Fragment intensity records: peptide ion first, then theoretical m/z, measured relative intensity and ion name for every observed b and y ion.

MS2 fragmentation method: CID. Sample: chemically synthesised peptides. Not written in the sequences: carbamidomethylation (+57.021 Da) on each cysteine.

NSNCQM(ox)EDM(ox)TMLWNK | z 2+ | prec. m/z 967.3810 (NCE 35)
316.1252[5] <b3>
447.2350[100] <y3>
470.2250[2] <y7++>
476.1558[5] <b4>
560.3191[83] <y4>
592.2598[1] <y9++>
604.2144[5] <b5>
691.3596[28] <y5>
729.8067[5] <y11++>
751.2498[10] <b6>
792.4073[34] <y6>
809.8221[42] <y12++>
866.8435[90] <y13++>
880.2924[8] <b7>
910.3596[32] <y14++>
939.4427[52] <y7>
995.3193[16] <b8>
1054.4696[38] <y8>
1142.3547[9] <b9>
1183.5122[48] <y9>
1243.4023[12] <b10>
1330.5476[55] <y10>
1374.4429[39] <b11>
1458.6062[20] <y11>
1487.5270[70] <b12>
1618.6368[29] <y12>
1673.6063[39] <b13>
1732.6798[3] <y13>
1787.6492[16] <b14>

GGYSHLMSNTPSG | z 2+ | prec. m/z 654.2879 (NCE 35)
260.1241[49] <y3>
278.1135[1] <b3>
308.1479[1] <b6++>
361.1718[16] <y4>
365.1456[1] <b4>
417.1842[1] <b8++>
474.2056[3] <b9++>
475.2147[4] <y5>
502.2045[4] <b5>
562.2467[27] <y6>
573.2559[17] <b11++>
597.2664[4] <y11++>
615.2885[11] <b6>
616.7719[41] <b12++>
693.2872[5] <y7>
746.3290[45] <b7>
806.3713[3] <y8>
833.3610[10] <b8>
943.4302[1] <y9>
947.4040[30] <b9>
1030.4623[12] <y10>
1048.4517[100] <b10>
1193.5255[1] <y11>

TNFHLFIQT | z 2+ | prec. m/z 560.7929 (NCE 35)
216.0979[1] <b2>
248.1241[9] <y2>
250.6162[1] <b4++>
307.1583[1] <b5++>
361.2082[8] <y3>
363.1663[1] <b3>
380.6925[1] <b6++>
437.2345[7] <b7++>
453.2476[1] <y7++>
501.2638[100] <b8++>
508.2766[3] <y4>
510.2691[1] <y8++>
613.3093[5] <b5>
621.3607[2] <y5>
758.4196[1] <y6>
760.3777[31] <b6>
873.4617[44] <b7>
905.4880[3] <y7>
1001.5203[14] <b8>
1019.5309[1] <y8>

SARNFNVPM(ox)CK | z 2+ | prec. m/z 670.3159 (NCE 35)
288.6481[1] <b5++>
307.1435[8] <y2>
315.1775[2] <b3>
325.6537[1] <y5++>
345.6695[1] <b6++>
395.2037[1] <b7++>
429.2205[1] <b4>
443.7301[1] <b8++>
454.1789[2] <y3>
456.2093[1] <y7++>
513.2308[1] <y8++>
517.2478[1] <b9++>
551.2316[67] <y4>
576.2889[3] <b5>
591.2814[2] <y9++>
597.2631[1] <b10++>
626.7999[1] <y10++>
650.3000[5] <y5>
690.3318[10] <b6>
764.3430[3] <y6>
789.4002[100] <b7>
886.4530[2] <b8>
911.4114[1] <y7>
1025.4543[2] <y8>
1033.4884[6] <b9>
1181.5554[1] <y9>
1193.5190[2] <b10>

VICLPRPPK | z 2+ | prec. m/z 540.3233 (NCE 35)
213.1598[8] <b2>
244.1656[2] <y2>
249.1634[1] <y4++>
297.6897[1] <y5++>
341.2183[10] <y3>
354.2318[1] <y6++>
370.2178[1] <b6++>
373.1904[39] <b3>
418.7442[1] <b7++>
434.2471[59] <y7++>
467.2706[2] <b8++>
486.2745[9] <b4>
490.7891[17] <y8++>
497.3195[4] <y4>
583.3272[1] <b5>
594.3722[100] <y5>
707.4563[26] <y6>
739.4283[13] <b6>
836.4811[1] <b7>
867.4869[55] <y7>
933.5339[1] <b8>
980.5710[1] <y8>

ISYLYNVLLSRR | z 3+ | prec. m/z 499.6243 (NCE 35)
175.1190[1] <y1>
201.1234[13] <b2>
209.6297[1] <y3++>
266.1717[1] <y4++>
322.7137[1] <y5++>
364.1867[3] <b3>
372.2480[1] <y6++>
418.2521[1] <y3>
429.2694[2] <y7++>
477.2708[3] <b4>
510.8011[30] <y8++>
531.3362[1] <y4>
567.3431[17] <y9++>
640.3341[1] <b5>
644.4202[1] <y5>
661.8770[1] <b11++>
692.3908[100] <y11++>
743.4886[1] <y6>
754.3770[1] <b6>
853.4454[1] <b7>
966.5295[1] <b8>
1079.6135[1] <b9>